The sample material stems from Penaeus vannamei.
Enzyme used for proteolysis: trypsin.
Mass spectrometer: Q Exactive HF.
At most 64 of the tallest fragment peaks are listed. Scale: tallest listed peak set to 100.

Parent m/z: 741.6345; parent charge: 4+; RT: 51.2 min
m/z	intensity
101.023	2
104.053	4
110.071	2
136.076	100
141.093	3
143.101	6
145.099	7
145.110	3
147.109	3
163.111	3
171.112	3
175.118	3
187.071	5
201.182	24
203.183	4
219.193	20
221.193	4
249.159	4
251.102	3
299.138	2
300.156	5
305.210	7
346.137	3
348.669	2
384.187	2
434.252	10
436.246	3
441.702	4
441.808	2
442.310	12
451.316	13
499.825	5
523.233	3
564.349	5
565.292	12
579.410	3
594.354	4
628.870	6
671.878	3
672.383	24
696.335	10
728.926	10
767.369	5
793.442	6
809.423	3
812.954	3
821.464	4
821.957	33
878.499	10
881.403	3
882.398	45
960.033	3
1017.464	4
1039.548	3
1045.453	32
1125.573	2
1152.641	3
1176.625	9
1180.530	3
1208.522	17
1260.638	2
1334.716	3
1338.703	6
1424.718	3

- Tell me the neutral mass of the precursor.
  2962.509 Da; that is (m/z − 1.00728) times 4.

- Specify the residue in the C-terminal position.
  Lysine [K].

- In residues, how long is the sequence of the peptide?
  The peptide is 17 residues long.

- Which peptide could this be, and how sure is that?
  (+304.21)-EMMADYYLGELSEEDK(+304.21)K(+304.21) [0.99]

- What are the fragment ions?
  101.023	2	?
104.053	4	immonium M
110.071	2	?
136.076	100	immonium Y
141.093	3	?
143.101	6	?
145.099	7	?
145.110	3	?
147.109	3	?
163.111	3	?
171.112	3	int(LG)
175.118	3	?
187.071	5	int(AD)
201.182	24	?
203.183	4	?
219.193	20	?
221.193	4	?
249.159	4	?
251.102	3	?
299.138	2	?
300.156	5	int(LGE)
305.210	7	tag ion
346.137	3	?
348.669	2	?
384.187	2	?
434.252	10	b1
436.246	3	?
441.702	4	?
441.808	2	?
442.310	12	y2^2
451.316	13	y1
499.825	5	y3^2
523.233	3	?
564.349	5	y4^2
565.292	12	b2
579.410	3	?
594.354	4	?
628.870	6	y5^2
671.878	3	?
672.383	24	y6^2
696.335	10	b3
728.926	10	y7^2
767.369	5	b4
793.442	6	y8^2
809.423	3	?
812.954	3	y9-H2O^2
821.464	4	?
821.957	33	y9^2
878.499	10	y10^2
881.403	3	?
882.398	45	b5
960.033	3	y11^2
1017.464	4	a6
1039.548	3	?
1045.453	32	b6
1125.573	2	y14-H2O^2
1152.641	3	?
1176.625	9	?
1180.530	3	a7
1208.522	17	b7
1260.638	2	?
1334.716	3	?
1338.703	6	?
1424.718	3	?

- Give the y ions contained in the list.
  y1, y2, y3, y4, y5, y6, y7, y8, y9, y10 and y11.

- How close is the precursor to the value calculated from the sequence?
  The calculated m/z is 741.6341, so the error is +0.6 ppm.

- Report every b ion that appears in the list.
  b1, b2, b3, b4, b5, b6 and b7.

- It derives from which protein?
  Putative cytochrome B5 (C7M84_003424, A0A423TN72), residues 18 to 34.